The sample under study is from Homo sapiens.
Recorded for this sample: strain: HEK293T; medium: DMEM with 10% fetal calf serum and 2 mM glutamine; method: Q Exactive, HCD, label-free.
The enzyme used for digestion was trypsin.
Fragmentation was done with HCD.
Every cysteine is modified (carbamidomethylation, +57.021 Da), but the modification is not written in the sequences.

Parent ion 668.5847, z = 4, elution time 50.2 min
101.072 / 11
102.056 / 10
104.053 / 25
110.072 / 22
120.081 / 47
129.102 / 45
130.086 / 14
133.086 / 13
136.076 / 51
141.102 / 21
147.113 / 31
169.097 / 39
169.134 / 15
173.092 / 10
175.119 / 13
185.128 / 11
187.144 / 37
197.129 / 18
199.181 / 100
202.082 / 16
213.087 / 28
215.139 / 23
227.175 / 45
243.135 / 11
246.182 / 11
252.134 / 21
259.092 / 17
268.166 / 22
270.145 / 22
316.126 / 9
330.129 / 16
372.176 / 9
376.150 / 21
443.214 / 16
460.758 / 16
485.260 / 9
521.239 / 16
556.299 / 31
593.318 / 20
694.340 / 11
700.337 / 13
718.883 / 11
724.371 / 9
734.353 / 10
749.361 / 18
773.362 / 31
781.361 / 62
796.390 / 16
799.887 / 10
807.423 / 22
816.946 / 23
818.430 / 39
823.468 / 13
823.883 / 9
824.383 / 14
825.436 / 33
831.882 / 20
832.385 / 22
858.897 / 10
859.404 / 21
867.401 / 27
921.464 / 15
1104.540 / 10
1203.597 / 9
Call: IIEEAPATIATPAVFEHM[+15.9949]EQCAVK
Match probability: 0.90
Modifications: oxidation on M18; Chemical formula: C117H187N29O38S2; Share of listed intensity explained: 56%; Bond coverage: 10 of 23; Organism: Homo sapiens; Measured neutral mass: 2670.310 Da
Interpreted peaks: {"y1 +K": 147.11, "y2 +V": 246.18, "y6": 734.35, "y13^2+": 781.36, "y13^3+": 521.24, "y14^2+ +T": 831.88, "y15^2+ +A": 867.40, "b2 +II": 227.18, "b4 +EE": 485.26, "b5 +A": 556.30, "b8 +PAT": 825.44, "y1-H2O": 129.10, "y1-NH3": 130.09, "y13-CH4SO^2+": 749.36, "y14-CH4SO^2+": 799.89, "y15-NH3^2+": 858.90, "b8-H2O": 807.42, "a2": 199.18, "int(PAT-H2O)": 252.13, "int(PAV)": 268.17, "int(PAT)": 270.15, "int(EEA)": 330.13, "int(IEE)": 372.18, "int(IEEA)": 443.21, "immonium Q": 101.07, "immonium E": 102.06, "immonium M": 104.05, "immonium H": 110.07, "immonium F": 120.08, "y14^2+ 13C": 832.39, "y15-NH3^2+ 13C": 859.40}